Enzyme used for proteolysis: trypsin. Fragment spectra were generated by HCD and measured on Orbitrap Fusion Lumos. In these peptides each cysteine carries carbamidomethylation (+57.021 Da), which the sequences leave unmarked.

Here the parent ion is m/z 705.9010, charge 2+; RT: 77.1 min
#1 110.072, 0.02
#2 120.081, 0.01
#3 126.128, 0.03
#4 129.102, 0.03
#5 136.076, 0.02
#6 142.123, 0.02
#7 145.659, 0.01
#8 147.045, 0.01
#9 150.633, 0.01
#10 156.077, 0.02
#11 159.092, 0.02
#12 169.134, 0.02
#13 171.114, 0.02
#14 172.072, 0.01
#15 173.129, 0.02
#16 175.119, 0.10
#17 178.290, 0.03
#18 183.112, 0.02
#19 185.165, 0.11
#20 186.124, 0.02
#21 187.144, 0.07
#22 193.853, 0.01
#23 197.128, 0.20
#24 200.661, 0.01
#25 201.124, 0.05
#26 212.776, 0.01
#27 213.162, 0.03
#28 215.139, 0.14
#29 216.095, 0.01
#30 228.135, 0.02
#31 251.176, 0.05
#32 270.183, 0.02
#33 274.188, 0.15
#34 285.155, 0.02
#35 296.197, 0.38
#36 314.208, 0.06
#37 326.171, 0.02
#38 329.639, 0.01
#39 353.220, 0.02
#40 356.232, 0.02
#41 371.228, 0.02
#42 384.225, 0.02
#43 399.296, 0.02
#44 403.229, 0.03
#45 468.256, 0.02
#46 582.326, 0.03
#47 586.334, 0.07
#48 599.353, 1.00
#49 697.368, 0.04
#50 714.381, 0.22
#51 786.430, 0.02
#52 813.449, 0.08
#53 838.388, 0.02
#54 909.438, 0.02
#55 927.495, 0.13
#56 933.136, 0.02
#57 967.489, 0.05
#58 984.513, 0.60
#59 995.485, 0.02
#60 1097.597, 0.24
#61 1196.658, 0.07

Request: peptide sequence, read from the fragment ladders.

The precursor ion (m/z 705.9010, charge 2+) has a neutral mass of 1409.787 Da.

y ladder (C-terminus first), start = water + proton (19.018):
y1 175.119: +156.101 = R
y2 274.188: +99.069 = V
y3 403.229: +129.041 = E
y5 599.353: +196.124 = a gap (could be P + V, in either order)
y6 714.381: +115.028 = D
y7 813.449: +99.068 = V
y8 927.495: +114.046 = N
y9 984.513: +57.018 = G
y10 1097.597: +113.084 = L/I
y11 1196.658: +99.061 = V
MH+ minus the last y ion: 214.14 = a gap (could be L/I + T, in either order)

b ions read from the N-terminal end; the starting point is a proton (1.007):
b2 215.139: +214.132 = a gap (could be L/I + T, in either order)
b3 314.208: +99.069 = V

Partial sequence: {214.132}VLGNVD{196.124}EVR. Leu and Ile weigh the same, so both are written L.

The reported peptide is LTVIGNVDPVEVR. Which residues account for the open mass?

214.132: LT, 214.132 by calculation
196.124: PV, 196.121 by calculation
Peptide mass: 1409.788 Da (calculated).

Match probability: 99%
Identified fragments: y1 at 175.119; y2 at 274.188; y3 at 403.229; y5 at 599.353; y6 at 714.381; y7 at 813.449; y8 at 927.495; y9 at 984.513; y10 at 1097.597; y11 at 1196.658; b2 at 215.139; b3 at 314.208; y5-NH3 at 582.326; y9-NH3 at 967.489; b2-H2O at 197.128; b3-H2O at 296.197; a2 at 187.144; int. IG at 171.114; int. GN at 172.072; int. TV-CO at 173.129; int. TV-H2O at 183.112; int. VI-CO at 185.165; int. TV at 201.124; int. VI at 213.162; int. VIG at 270.183; int. IGN at 285.155; int. PVE at 326.171; int. TVIG at 371.228; int. VIGN at 384.225